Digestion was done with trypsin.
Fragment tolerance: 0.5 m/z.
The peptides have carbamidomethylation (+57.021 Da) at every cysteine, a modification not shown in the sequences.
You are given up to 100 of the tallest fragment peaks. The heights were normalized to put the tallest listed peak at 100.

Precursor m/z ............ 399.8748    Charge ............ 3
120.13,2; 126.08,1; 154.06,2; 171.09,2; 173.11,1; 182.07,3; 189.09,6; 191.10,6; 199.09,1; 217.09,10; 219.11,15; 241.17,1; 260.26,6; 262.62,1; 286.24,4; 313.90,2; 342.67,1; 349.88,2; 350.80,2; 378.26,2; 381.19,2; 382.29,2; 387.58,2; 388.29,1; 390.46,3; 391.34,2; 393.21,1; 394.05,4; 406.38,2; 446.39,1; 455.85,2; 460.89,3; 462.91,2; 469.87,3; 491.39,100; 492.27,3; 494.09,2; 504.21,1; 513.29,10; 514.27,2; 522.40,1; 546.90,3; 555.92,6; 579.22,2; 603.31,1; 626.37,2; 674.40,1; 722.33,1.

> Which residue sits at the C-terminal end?
It is lysine (K).

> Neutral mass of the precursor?
M = (m/z − 1.00728) × 3 = 1196.603 Da.

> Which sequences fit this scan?
SEGLHAVDEIK
Probability: 99%
Not ruled out: none in contention

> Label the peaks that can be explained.
a2 at 189.09, b2 at 217.09, y2 at 260.26, precursor-H2O+++ at 394.05, b9-H2O++ at 460.89, b9++ at 469.87, y9++ at 491.39, y10-H2O++ at 546.90, y10++ at 555.92

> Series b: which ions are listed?
b2 and b9.

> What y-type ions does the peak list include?
y2, y9 and y10.